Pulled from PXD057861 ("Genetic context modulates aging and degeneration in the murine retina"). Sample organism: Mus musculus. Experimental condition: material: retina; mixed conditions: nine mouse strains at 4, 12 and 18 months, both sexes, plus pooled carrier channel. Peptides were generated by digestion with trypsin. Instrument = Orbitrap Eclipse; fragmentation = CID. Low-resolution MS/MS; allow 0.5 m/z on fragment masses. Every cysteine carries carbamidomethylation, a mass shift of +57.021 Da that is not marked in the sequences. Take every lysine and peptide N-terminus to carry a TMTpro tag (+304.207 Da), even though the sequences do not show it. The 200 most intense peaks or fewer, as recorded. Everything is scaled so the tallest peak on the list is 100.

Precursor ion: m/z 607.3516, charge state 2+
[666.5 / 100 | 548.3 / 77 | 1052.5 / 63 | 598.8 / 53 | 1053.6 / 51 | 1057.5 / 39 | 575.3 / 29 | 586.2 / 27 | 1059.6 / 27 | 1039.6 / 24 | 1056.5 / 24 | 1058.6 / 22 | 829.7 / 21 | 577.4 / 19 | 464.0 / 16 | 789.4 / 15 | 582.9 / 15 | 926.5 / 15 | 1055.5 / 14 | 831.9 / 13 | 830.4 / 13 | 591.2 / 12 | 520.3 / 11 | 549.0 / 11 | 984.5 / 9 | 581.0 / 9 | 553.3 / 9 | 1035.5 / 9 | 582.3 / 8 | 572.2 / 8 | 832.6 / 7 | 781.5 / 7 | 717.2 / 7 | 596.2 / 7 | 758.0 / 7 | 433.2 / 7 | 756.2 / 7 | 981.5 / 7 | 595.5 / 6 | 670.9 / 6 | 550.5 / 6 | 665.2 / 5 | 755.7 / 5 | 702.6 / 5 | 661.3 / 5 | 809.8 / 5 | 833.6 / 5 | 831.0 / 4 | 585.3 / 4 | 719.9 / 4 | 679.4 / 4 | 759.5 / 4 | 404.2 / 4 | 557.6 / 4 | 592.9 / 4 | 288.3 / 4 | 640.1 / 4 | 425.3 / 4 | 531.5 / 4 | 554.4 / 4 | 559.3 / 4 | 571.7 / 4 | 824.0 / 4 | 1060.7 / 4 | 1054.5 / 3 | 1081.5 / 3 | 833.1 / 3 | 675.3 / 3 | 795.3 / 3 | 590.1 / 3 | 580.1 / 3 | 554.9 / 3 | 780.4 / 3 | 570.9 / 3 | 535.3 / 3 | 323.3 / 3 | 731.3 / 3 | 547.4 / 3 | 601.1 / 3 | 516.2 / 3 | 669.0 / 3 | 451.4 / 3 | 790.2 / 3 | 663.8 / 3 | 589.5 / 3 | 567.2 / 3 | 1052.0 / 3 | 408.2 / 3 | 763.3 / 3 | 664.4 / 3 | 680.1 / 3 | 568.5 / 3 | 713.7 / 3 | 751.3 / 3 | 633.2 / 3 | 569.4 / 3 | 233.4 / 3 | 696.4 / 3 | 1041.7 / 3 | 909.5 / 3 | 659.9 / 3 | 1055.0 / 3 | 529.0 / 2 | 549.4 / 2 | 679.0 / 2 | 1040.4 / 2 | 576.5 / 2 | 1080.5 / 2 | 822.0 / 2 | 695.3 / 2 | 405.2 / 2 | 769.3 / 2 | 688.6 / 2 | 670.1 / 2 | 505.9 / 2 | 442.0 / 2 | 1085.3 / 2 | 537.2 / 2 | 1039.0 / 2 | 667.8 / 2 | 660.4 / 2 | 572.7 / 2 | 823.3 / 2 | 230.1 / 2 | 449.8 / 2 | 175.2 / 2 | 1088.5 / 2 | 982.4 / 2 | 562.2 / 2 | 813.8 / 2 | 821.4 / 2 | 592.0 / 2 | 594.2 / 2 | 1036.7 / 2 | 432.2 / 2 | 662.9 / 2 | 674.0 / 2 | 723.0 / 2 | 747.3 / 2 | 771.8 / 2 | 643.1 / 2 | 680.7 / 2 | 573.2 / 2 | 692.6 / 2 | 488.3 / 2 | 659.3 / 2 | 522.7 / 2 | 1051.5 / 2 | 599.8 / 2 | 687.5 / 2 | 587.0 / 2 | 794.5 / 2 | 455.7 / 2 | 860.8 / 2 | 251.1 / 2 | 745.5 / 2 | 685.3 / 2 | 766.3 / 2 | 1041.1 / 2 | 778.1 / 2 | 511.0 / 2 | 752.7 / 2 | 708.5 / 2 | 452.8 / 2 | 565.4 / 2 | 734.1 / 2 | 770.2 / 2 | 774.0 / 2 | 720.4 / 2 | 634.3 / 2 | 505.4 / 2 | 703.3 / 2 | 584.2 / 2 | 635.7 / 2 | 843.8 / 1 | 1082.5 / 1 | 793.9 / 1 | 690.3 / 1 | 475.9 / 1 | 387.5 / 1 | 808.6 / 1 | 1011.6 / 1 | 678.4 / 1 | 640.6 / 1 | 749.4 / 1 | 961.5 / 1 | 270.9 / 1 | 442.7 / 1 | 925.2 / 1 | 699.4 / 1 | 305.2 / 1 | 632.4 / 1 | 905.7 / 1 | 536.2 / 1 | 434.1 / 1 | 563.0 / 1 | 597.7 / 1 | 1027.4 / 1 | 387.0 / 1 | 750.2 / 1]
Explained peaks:
288.3 y2
425.3 y3
553.3 y4
666.5 y5
781.5 y6
433.2 b1
548.3 b2
789.4 b4
926.5 b5
464.0 b5^2
1039.6 b6
909.5 b5-NH3
520.3 a2
598.8 precursor-H2O^2
434.1 b1 iso1
554.4 y4 iso1
1040.4 b6 iso1
Potential peptides:
1. QDIQHLR	99%
Chemical formula: C46[13C]7H89N15[15N]2O15
Share of listed intensity explained: 29%
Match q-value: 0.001
From protein: Sarcolemmal membrane-associated protein (Slmap, Q3URD3)
Position in protein: 514-520
Species: Mus musculus